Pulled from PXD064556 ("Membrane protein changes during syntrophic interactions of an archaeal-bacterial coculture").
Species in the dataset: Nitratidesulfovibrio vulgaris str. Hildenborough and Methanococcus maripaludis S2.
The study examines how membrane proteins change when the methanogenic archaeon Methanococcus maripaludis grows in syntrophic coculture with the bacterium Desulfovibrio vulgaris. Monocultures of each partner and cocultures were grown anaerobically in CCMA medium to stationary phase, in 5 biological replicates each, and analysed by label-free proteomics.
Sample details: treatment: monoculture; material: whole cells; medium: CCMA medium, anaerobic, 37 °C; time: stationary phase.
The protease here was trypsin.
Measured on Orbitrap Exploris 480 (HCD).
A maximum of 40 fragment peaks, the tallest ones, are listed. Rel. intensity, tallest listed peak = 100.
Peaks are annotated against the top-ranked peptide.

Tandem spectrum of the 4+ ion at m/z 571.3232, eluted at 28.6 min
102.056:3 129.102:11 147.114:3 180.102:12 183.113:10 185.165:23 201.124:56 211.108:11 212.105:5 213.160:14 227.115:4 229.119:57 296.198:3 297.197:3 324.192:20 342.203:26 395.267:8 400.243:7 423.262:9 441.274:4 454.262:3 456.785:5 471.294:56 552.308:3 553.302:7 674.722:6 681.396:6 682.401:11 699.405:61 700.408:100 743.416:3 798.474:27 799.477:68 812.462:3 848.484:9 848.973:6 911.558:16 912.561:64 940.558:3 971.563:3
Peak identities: y7 = 812.462, y8 +K = 940.558, y13++ = 743.416, y15++ +PL = 848.484, y18+++ +PTK = 674.722, y5-NH3 = 553.302, imm. E = 102.056
Ranked matches:
  LM(ox)PTKPLVMESVKEIPQLGR [60%]
  LMPTKPLVM(ox)ESVKEIPQLGR [10%]
  FPQTIIGLETENIKINPNIK [10%]